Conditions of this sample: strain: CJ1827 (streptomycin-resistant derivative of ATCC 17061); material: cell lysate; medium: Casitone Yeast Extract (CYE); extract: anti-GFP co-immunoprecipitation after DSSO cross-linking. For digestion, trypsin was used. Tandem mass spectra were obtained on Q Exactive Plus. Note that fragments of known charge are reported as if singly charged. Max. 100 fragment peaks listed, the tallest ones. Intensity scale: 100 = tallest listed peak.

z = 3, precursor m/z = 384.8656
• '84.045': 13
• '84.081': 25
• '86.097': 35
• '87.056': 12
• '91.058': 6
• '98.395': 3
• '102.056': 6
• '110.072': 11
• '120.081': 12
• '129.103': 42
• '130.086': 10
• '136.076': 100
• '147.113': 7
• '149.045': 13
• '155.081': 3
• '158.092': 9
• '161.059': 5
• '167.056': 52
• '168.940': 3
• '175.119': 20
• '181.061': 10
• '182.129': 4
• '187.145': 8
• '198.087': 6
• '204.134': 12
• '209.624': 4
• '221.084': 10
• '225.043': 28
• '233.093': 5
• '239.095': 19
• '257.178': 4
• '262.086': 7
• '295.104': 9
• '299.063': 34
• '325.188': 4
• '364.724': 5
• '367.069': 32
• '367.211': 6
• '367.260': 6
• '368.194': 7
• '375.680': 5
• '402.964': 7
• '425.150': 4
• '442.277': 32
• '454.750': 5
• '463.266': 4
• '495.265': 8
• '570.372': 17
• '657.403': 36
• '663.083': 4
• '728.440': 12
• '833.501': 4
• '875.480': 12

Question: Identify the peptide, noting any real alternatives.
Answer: YNM[Oxidation]ASGPIRK
Conf.: 99%
Other possibilities: none close

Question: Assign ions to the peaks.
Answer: 147.113 is y1 +K; 257.178 is y4++ +PIR; 570.372 is y5 +G; 657.403 is y6 +S; 728.440 is y7 +A; 364.724 is y7++; 875.480 is y8 +M[Oxidation]; 495.265 is y9++ +N; 425.150 is b3 +YNM[Oxidation]; 129.103 is y1-H2O; 130.086 is y1-NH3; 463.266 is y9-CH4SO++; 84.081 is K-NH3 immonium; 86.097 is L/I immonium; 87.056 is N immonium; 136.076 is Y immonium

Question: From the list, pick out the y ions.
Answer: y1, y4, y5, y6, y7, y8 and y9.

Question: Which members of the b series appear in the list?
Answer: b3.

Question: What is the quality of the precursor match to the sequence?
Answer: With a calculated m/z of 384.8659, the error comes to -0.7 ppm.

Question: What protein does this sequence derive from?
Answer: DUF1573 domain-containing protein (SAMN05444388_10517, A0A1M5NI02), residues 92 to 101.